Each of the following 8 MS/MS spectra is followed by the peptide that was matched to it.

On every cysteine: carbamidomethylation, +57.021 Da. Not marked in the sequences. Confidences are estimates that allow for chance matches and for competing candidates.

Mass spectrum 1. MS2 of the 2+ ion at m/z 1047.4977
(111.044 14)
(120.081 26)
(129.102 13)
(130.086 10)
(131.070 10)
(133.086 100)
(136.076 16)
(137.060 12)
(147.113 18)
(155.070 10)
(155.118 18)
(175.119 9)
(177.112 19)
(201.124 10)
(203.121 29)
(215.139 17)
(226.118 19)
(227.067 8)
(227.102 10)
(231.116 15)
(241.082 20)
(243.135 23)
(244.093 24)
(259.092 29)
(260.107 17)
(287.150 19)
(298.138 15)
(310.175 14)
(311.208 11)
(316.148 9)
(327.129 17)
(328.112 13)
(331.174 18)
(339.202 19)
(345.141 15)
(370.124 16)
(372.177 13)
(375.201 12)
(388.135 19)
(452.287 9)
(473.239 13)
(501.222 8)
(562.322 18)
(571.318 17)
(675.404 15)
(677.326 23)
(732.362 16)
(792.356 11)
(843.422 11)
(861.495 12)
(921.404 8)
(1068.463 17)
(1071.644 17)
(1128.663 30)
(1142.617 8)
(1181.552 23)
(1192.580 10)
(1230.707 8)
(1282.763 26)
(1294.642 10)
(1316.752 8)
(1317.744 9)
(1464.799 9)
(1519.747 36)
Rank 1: VMQDTPGAILFEDGFYYK
ID confidence: high, 99%
Peak labels:
y1 +K	147.113
y2 +Y	310.175
y3 +Y	473.239
y5 +GF	677.326
y6 +D	792.356
y7 +E	921.404
y8 +F	1068.463
y9 +L	1181.552
y10 +I	1294.642
y13 +PGA	1519.747
b2 +VM	231.116
y1-H2O	129.102
y1-NH3	130.086
a2	203.121
internal-PGA	226.118
internal-QDT-H2O	327.129
internal-PGAI	339.202
internal-QDT	345.141
internal-PGAIL	452.287
immonium F	120.081
immonium Y	136.076

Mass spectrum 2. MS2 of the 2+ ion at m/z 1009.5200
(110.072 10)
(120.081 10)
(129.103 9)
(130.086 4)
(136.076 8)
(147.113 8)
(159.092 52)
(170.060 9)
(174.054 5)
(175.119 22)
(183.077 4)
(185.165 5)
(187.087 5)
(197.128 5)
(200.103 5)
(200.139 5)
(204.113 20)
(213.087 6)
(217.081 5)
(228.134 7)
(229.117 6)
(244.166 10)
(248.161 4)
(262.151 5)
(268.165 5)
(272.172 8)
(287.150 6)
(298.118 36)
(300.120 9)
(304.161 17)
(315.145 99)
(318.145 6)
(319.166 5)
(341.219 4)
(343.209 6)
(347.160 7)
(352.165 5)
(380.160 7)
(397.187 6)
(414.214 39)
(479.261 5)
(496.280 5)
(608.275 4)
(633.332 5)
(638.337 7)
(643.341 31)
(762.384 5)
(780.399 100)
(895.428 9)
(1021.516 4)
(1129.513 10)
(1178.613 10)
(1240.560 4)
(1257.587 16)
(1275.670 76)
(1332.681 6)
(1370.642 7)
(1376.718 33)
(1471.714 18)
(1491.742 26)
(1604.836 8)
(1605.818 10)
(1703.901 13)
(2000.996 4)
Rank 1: WQVIDTPGILDHPLEER
ID confidence: high, 99%
Peak labels:
y1 +R	175.119
y2 +E	304.161
y5 +PLE	643.341
y6 +H	780.399
y7 +D	895.428
y10 +GIL	1178.613
y11 +P	1275.670
y11^2	638.337
y12 +T	1376.718
y13 +D	1491.742
y14 +I	1604.836
y15 +V	1703.901
b2 +WQ	315.145
b3 +V	414.214
y6-H2O	762.384
b2-NH3	298.118
b3-NH3	397.187
a2	287.150
internal-QV-CO	200.139
internal-DT	217.081
internal-QV	228.134
internal-ID	229.117
internal-PGI	268.165
internal-QVI	341.219
internal-ILDH	479.261
internal-PGILD	496.280
internal-PGILDH	633.332
immonium H	110.072
immonium W	159.092

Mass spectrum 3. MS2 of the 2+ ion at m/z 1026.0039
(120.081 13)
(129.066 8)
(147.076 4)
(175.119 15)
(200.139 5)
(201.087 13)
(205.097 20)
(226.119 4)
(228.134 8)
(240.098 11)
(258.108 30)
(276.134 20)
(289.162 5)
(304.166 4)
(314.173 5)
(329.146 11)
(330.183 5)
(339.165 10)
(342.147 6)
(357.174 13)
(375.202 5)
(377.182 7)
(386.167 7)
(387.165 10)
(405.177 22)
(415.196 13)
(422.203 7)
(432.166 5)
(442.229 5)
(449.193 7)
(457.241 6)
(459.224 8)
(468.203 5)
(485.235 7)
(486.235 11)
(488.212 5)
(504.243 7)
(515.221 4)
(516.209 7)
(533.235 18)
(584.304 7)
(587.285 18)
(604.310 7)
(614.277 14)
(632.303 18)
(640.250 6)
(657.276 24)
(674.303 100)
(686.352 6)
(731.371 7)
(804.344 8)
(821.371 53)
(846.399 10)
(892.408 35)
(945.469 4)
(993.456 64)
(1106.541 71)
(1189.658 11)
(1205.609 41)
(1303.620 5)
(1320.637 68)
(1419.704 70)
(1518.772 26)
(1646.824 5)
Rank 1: FGAEQVVDVLTAFPQCNR
ID confidence: high, 99%
Peak labels:
y1 +R	175.119
y2 +N	289.162
y3 +C	449.193
y5 +PQ	674.303
y6 +F	821.371
y7 +A	892.408
y8 +T	993.456
y9 +L	1106.541
y10 +V	1205.609
y11 +D	1320.637
y12 +V	1419.704
y13 +V	1518.772
y14 +Q	1646.824
b2 +FG	205.097
b3 +A	276.134
b4 +E	405.177
b5 +Q	533.235
b6 +V	632.303
b7 +V	731.371
b8 +D	846.399
b9 +V	945.469
y3-NH3	432.166
y5-NH3	657.276
y6-NH3	804.344
y11-NH3	1303.620
b4-H2O	387.165
b5-H2O	515.221
b5-NH3	516.209
a4	377.182
a6	604.310
internal-GA	129.066
internal-QV-CO	200.139
internal-AE	201.087
internal-PQ	226.119
internal-QV	228.134
internal-EQ-H2O	240.098
internal-EQ	258.108
internal-VVD	314.173
internal-AEQ	329.146
internal-EQV-H2O	339.165
internal-EQV	357.174
internal-GAEQ	386.167
internal-QVVD	442.229
immonium F	120.081

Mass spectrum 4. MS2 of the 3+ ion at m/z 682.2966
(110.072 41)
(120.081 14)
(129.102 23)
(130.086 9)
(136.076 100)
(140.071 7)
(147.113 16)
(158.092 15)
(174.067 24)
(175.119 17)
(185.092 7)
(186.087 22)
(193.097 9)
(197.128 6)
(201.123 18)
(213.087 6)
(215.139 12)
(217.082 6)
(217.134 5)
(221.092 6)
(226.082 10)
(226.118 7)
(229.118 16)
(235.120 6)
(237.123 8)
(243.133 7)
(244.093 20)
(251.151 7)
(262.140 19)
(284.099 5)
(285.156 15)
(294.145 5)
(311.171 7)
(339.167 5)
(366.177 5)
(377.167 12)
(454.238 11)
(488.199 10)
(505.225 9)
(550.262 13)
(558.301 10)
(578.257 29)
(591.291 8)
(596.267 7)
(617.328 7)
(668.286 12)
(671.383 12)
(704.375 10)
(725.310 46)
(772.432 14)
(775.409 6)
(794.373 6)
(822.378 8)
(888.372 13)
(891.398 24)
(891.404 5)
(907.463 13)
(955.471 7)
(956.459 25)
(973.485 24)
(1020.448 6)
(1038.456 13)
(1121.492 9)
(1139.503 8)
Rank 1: ETDLHPFTDTYGYQDDK
ID confidence: high, 99%
Peak labels:
y1 +K	147.113
y2 +D	262.140
y3 +D	377.167
y4 +Q	505.225
y5 +Y	668.286
y6 +G	725.310
y7 +Y	888.372
b5	596.267
y1-H2O	129.102
y1-NH3	130.086
y4-NH3	488.199
b2-H2O	213.087
b5-H2O	578.257
b7-H2O	822.378
b9-H2O	1038.456
b10-H2O	1139.503
internal-YG-CO	193.097
internal-DL-CO	201.123
internal-TD	217.082
internal-YG	221.092
internal-DL	229.118
internal-HP	235.120
internal-QD	244.093
internal-LH	251.151
internal-DLH	366.177
immonium H	110.072
immonium F	120.081
immonium Y	136.076

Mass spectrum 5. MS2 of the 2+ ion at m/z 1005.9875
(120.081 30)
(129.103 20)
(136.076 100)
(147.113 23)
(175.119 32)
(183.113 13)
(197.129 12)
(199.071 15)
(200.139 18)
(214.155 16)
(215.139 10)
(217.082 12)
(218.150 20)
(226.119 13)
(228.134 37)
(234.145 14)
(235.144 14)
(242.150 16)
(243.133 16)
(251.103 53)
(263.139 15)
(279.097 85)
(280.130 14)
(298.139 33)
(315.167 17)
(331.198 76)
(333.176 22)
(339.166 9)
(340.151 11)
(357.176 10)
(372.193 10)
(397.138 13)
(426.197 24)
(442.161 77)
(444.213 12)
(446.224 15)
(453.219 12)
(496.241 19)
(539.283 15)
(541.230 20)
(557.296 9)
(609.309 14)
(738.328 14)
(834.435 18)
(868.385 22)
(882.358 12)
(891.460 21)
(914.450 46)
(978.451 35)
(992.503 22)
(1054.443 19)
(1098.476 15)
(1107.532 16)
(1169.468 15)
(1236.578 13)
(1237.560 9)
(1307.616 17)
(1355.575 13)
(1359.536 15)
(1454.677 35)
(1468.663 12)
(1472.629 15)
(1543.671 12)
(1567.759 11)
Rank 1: ESVQLFAEDTGPQLYDAK
ID confidence: high, 99%
Peak labels:
y1 +K	147.113
y2 +A	218.150
y3 +D	333.176
y4 +Y	496.241
y7 +PQL	834.435
y8 +G	891.460
y9 +T	992.503
y10 +D	1107.532
y11 +E	1236.578
y12 +A	1307.616
y13 +F	1454.677
y14 +L	1567.759
b2 +ES	217.082
b4 +VQ	444.213
b5 +L	557.296
y1-H2O	129.103
y2-H2O	200.139
y3-H2O	315.167
b2-H2O	199.071
b3-H2O	298.139
b4-H2O	426.197
b5-H2O	539.283
immonium F	120.081
immonium Y	136.076

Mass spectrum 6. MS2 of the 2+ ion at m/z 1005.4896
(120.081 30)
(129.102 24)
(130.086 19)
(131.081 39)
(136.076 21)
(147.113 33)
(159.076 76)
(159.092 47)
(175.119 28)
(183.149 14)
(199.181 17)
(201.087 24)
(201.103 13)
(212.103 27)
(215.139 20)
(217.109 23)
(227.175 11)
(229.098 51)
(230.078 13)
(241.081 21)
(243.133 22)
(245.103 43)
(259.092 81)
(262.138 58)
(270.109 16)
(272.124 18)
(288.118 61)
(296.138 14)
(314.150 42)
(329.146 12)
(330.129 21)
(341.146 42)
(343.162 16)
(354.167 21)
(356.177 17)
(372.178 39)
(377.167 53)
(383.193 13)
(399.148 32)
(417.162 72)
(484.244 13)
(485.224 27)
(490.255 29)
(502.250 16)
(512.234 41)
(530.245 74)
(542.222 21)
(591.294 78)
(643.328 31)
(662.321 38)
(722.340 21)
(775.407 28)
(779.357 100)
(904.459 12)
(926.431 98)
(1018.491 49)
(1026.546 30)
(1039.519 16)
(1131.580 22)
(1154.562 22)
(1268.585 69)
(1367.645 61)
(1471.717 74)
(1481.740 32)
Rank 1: SAEELLVDNIFGMTLDDK
ID confidence: high, 99%
Peak labels:
y1 +K	147.113
y2 +D	262.138
y3 +D	377.167
y4 +L	490.255
y5 +T	591.294
y6 +M	722.340
y7 +G	779.357
y8 +F	926.431
y9 +I	1039.519
y11 +DN	1268.585
y12 +V	1367.645
b2 +SA	159.076
b3 +E	288.118
b4 +E	417.162
b5 +L	530.245
b6 +L	643.328
y1-H2O	129.102
y1-NH3	130.086
b3-H2O	270.109
b4-H2O	399.148
b5-H2O	512.234
a2	131.081
a5	502.250
internal-LL-CO	199.181
internal-AE	201.087
internal-TL	215.139
internal-LL	227.175
internal-DN	230.078
internal-EE-H2O	241.081
internal-EL	243.133
internal-EE	259.092
internal-VDN	329.146
internal-AEE	330.129
internal-DNI	343.162
internal-EEL-H2O	354.167
internal-EEL	372.178
immonium F	120.081

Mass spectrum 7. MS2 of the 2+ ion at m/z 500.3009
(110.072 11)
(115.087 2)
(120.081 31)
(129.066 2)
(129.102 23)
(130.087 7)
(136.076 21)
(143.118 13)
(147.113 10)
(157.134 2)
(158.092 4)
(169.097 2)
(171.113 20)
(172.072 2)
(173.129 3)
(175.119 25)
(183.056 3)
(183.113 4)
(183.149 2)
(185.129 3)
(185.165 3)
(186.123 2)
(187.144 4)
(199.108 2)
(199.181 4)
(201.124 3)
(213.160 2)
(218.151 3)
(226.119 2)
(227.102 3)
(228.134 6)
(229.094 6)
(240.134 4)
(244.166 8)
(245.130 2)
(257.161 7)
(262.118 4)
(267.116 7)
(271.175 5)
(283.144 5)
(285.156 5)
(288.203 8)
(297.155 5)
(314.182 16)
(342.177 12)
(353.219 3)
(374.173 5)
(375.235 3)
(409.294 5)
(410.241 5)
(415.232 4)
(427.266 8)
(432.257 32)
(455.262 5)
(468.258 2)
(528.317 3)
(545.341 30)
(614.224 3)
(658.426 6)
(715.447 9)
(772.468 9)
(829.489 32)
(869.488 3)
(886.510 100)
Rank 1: IGGGGLIGSLR
ID confidence: high, 99%
Peak labels:
y1 +R	175.119
y2 +L	288.203
y3 +S	375.235
y4 +G	432.257
y5 +I	545.341
y6 +L	658.426
y7 +G	715.447
y8 +G	772.468
y9 +G	829.489
y10 +G	886.510
b2 +IG	171.113
b3 +G	228.134
b4 +G	285.156
b5 +G	342.177
b6 +L	455.262
y1-NH3	158.092
y2-NH3	271.175
y4-NH3	415.232
y5-NH3	528.317
y10-NH3	869.488
a2	143.118
a4	257.161
a5	314.182
a6	427.266
internal-GGG	172.072
internal-SL-CO	173.129
internal-SL-H2O	183.113
internal-SL	201.124
internal-GGGG	229.094

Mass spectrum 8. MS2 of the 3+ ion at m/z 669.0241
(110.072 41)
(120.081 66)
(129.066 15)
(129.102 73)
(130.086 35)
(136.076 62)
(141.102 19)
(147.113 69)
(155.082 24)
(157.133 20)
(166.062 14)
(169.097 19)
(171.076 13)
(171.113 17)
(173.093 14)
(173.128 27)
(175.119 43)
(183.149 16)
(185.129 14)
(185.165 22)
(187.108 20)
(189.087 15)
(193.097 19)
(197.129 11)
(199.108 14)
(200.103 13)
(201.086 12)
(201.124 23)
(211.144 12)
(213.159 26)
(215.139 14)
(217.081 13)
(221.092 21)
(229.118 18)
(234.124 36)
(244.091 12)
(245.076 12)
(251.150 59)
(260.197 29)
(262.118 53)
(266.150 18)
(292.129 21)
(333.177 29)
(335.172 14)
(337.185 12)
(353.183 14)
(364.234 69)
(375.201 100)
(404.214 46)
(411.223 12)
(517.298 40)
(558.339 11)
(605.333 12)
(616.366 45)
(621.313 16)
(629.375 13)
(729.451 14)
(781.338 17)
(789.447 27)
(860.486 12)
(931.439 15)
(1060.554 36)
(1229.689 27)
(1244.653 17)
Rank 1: IHIPPASTQSDEIVIAGEK
ID confidence: high, 99%
Peak labels:
y1 +K	147.113
y3 +GE	333.177
y4 +A	404.214
y5 +I	517.298
y6 +V	616.366
y7 +I	729.451
y10 +SDE	1060.554
b2 +IH	251.150
b3 +I	364.234
b5 +PP	558.339
b6 +A	629.375
y1-H2O	129.102
y1-NH3	130.086
internal-PPA	266.150
internal-PPAS	353.183
immonium H	110.072

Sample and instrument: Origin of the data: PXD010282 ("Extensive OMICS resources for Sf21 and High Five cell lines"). The study's record names Spodoptera frugiperda and Trichoplusia ni. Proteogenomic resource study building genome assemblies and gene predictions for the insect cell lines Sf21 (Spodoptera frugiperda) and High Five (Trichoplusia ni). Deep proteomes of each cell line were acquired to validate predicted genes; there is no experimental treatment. Enzymatic digestion was performed using trypsin. Fragment m/z values are singly charged equivalents where a charge could be assigned, and as recorded otherwise.